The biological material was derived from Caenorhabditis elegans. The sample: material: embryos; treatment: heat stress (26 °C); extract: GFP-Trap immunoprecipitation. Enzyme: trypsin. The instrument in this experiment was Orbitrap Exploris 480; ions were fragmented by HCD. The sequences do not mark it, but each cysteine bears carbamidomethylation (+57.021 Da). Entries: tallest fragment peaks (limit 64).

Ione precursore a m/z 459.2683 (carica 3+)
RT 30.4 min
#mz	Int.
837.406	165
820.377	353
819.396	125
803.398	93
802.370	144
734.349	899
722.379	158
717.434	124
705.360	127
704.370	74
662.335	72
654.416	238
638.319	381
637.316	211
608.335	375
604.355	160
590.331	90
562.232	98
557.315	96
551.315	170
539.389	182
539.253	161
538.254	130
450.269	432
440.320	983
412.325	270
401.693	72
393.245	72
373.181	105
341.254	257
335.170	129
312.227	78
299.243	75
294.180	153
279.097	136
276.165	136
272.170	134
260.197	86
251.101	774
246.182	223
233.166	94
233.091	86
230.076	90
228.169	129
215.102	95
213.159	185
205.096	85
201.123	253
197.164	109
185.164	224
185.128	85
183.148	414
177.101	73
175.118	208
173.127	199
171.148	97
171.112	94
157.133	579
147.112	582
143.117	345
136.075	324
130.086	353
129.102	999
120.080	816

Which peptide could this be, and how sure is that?
KVIVVDNGTGFVK (confidence 0.99)

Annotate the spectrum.
y(1)+: 147.11
y(2)+: 246.18
y(3)+: 393.25
y(4)+: 450.27
y(5)+: 551.32
y(6)+: 608.34
y(7)+: 722.38
y(8)+: 837.41
b(2)+: 228.17
b(3)+: 341.25
b(4)+: 440.32
b(5)+: 539.39
b(6)+: 654.42
y(1)-H2O+: 129.10
y(1)-NH3+: 130.09
y(6)-H2O+: 590.33
y(7)-H2O+: 704.37
y(8)-H2O+: 819.40
y(8)-NH3+: 820.38
a(4)+: 412.33
int. VIV: 312.23
immonium F: 120.08

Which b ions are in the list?
b2, b3, b4, b5 and b6.

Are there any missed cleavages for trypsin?
1 missed, following K1.

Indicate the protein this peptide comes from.
Actin-related protein 2 (arx-2, P53489), residues 7 to 19.